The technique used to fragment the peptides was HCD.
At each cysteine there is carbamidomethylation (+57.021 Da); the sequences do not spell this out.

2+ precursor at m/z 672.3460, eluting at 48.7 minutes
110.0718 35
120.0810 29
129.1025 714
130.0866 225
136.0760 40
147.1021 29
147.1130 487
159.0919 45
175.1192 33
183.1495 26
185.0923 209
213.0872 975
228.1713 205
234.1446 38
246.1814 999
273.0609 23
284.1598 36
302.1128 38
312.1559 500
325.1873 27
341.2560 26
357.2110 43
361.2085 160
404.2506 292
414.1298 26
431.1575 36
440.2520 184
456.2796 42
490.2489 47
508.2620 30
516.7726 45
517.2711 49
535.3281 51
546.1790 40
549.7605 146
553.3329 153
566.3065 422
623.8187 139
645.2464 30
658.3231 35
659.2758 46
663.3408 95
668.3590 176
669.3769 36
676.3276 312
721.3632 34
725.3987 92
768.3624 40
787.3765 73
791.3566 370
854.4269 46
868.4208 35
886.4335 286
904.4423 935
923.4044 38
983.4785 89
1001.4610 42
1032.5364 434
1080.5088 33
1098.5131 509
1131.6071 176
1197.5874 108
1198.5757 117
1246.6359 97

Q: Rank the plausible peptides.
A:
1. PDVKLDWEDVK, 0.99

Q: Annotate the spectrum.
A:
mz,ion
129.1025,y1-H2O+
130.0866,y1-NH3+
147.1130,y1+
159.0919,Imm-W
185.0923,a2+
213.0872,b2+
228.1713,y2-H2O+
246.1814,y2+
284.1598,a3+
302.1128,DW internal
312.1559,b3+
341.2560,VKL internal
357.2110,KLD internal
361.2085,y3+
431.1575,DWE internal
440.2520,b4+
456.2796,DVKL internal
490.2489,y4+
508.2620,y8-NH3++
516.7726,y8++
517.2711,y8++ 13C
535.3281,b5-H2O+
549.7605,b9++
553.3329,b5+
566.3065,y9++
623.8187,y10++
658.3231,y5-H2O+
663.3408,p-H2O++
668.3590,b6+
676.3276,y5+
791.3566,y6+
886.4335,y7-H2O+
904.4423,y7+
983.4785,b8+
1032.5364,y8+
1080.5088,b9-H2O+
1098.5131,b9+
1131.6071,y9+
1197.5874,b10+
1246.6359,y10+

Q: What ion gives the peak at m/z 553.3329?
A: The m/z 553.3329 peak is b5+, meaning the first 5 residues (PDVKL), charge 1+.

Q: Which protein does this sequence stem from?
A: Small ribosomal subunit protein uS5m (MRPS5, P82675), residues 402 to 412.